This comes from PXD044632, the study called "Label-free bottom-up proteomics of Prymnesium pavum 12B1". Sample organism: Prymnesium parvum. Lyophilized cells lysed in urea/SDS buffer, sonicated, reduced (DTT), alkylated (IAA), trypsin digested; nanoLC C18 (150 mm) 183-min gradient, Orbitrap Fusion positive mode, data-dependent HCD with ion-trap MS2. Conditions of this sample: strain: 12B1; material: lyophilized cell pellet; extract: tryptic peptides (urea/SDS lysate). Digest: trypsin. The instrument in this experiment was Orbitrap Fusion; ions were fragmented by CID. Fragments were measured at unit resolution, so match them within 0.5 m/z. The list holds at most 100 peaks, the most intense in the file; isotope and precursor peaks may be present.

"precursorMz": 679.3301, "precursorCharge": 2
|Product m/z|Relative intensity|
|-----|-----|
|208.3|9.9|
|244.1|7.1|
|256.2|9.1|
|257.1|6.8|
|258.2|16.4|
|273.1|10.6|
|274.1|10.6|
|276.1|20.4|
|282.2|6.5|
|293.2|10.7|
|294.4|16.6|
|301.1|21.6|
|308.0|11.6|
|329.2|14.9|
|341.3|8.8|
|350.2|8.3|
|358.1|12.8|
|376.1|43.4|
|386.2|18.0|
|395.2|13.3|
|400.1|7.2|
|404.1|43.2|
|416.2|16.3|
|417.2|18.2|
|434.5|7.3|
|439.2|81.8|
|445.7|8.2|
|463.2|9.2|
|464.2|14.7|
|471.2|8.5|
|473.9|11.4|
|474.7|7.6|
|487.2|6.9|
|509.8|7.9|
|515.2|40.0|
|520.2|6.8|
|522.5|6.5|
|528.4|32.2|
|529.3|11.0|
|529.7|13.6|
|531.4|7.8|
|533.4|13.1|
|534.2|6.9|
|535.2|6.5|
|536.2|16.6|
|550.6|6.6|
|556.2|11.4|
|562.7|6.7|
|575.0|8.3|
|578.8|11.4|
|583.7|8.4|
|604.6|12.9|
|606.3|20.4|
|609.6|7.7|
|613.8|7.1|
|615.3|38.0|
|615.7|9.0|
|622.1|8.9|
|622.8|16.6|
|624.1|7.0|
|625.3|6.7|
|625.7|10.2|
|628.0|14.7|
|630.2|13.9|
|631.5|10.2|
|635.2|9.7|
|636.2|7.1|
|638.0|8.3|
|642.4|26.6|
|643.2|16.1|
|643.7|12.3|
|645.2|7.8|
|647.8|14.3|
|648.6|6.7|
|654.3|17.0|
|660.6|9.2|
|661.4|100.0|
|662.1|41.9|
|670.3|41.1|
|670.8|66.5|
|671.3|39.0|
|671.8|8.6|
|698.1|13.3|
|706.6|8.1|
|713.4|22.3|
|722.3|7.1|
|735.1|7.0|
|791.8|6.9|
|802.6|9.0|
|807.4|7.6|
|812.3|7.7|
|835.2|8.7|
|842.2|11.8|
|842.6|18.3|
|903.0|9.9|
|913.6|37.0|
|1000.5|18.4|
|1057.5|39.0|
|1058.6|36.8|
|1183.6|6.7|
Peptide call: NWGSAEANPQKR
Confidence: very strong
PTMs: none
Molecular formula: C57H88N20O19
Monoisotopic mass: 1356.6535 Da
Share of listed intensity explained: 22%
Protein's organism: Prymnesium parvum
Precursor neutral mass: 1356.646 Da
Stretches of unproven order: N1-W2, P9-K11
Annotation: 273.1 is a2; 301.1 is b2; 358.1 is b3; 417.2 is a4; 528.4 is y4; 529.3 is y4 iso1; 642.4 is y5; 645.2 is b6; 670.8 is parent-H2O(2+); 713.4 is y6; 812.3 is b8-H2O; 842.6 is y7; 913.6 is y8; 1000.5 is y9; 1057.5 is y10; 1183.6 is b11